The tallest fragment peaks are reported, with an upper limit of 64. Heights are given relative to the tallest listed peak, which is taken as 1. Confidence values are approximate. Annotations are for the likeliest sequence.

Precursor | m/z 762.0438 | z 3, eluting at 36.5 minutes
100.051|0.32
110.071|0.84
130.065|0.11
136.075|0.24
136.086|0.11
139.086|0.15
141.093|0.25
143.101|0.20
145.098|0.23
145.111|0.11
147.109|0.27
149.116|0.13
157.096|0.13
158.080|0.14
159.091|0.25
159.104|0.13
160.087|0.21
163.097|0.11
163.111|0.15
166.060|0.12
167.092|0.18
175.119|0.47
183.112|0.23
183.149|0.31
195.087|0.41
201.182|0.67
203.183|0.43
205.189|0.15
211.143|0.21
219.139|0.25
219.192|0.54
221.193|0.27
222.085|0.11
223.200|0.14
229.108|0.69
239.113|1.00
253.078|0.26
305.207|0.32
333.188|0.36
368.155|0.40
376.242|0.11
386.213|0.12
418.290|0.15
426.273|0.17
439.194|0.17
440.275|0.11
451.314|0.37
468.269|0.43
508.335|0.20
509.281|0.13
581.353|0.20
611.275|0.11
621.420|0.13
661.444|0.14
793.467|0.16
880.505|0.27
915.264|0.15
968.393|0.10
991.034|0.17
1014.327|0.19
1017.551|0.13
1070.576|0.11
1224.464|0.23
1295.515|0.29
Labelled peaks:
- y1+, 451.314
- y2+, 508.335
- y3+, 621.420
- y5+, 793.467
- y6+, 880.505
- y7+, 1017.551
- y7++, 509.281
- b2+, 239.113
- b3+, 368.155
- b4+, 439.194
- b9+, 968.393
- immonium H, 110.071
- immonium W, 159.091
Interpretation: THEAIDDEGWLHSGDIGK(+304.21)
Posterior probability: 99%
Other contenders: none close
Formula: C92[13C]7H150N27[15N]O34
Share of listed intensity explained: 26%
Bond coverage: 10 of 17
From protein: long-chain-fatty-acid--CoA ligase (C7M84_024508, A0A3R7MP81)
Residues: 629-646
Measured neutral mass: 2283.110 Da
Order not fixed by the main ion series: T1-H2, I5-G9, W10-L11, G14-D15

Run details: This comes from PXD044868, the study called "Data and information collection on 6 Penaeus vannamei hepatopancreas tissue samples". Organism(s): Penaeus vannamei. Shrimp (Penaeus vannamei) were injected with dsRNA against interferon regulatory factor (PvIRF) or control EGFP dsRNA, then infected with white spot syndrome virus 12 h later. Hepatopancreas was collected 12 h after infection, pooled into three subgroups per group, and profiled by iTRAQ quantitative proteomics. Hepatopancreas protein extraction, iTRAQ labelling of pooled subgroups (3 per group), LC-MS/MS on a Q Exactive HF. The sample: material: hepatopancreas; treatment: white spot syndrome virus infection; time: 12 h post infection. The digestion used trypsin. The experiment used Q Exactive HF as its mass spectrometer.